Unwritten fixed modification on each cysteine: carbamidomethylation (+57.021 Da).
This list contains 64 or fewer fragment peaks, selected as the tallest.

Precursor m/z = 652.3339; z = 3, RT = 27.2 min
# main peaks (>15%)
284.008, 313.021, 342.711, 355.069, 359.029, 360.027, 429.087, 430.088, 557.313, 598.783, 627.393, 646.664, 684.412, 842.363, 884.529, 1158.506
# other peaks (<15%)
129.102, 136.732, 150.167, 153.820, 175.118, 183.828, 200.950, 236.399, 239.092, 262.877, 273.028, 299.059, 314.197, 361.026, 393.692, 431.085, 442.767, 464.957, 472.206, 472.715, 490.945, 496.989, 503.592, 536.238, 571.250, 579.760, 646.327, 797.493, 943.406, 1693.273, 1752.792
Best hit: RPSQEEDTQSIGPKVQR (0.90)
Error: -3.5 ppm
Matched intensity: 48%
From protein: Cryptochrome-1 (CRY1, Q16526)
Precursor neutral mass: 1953.980 Da
Annotation: 175.118 = y1, 314.197 = y5 2+, 342.711 = y6 2+, 442.767 = y8 2+, 472.206 = b8 2+, 536.238 = b9 2+, 557.313 = y10 2+, 571.250 = b10-NH3 2+, 579.760 = b10 2+, 627.393 = y5, 646.327 = prec-H2O 3+, 646.664 = prec-NH3 3+, 684.412 = y6, 797.493 = y7, 842.363 = b7, 884.529 = y8, 943.406 = b8, 1158.506 = b10

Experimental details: Sample species: Homo sapiens. Protein digestion was performed with trypsin. Fragmentation by HCD.